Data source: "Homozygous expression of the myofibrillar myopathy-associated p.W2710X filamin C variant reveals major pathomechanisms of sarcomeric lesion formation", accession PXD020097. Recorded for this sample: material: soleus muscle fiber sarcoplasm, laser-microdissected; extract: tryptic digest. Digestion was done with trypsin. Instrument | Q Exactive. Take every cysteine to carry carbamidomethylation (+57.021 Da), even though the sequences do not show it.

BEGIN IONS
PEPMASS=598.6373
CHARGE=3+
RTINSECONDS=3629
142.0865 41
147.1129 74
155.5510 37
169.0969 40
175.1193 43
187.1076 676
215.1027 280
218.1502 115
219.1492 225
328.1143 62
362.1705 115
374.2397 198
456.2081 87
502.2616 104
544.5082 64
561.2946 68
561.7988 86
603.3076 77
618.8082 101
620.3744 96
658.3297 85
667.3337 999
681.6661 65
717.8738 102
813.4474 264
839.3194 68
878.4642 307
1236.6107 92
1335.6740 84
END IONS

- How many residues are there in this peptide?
  It contains 15 residues.

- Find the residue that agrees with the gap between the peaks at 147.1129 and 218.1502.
  The match is alanine (A): gap 71.0373, residue mass 71.0371.

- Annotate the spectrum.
  147.11: y1, 187.11: a2, 215.10: b2, 218.15: y2, 328.11: int(PDD), 362.17: b3, 374.24: y3, 456.21: int(PDDK), 561.29: y9^2, 561.80: y9^2+i, 618.81: y10^2, 620.37: y5, 658.33: y11-18^2, 667.33: y11^2, 878.46: y7, 1236.61: y10

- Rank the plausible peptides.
  * DVFVPDDKEEFVK[Formyl]AK (90%)

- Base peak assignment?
  m/z 667.3337 corresponds to y11^2, i.e. the last 11 residues (PDDKEEFVKAK), charge 2+.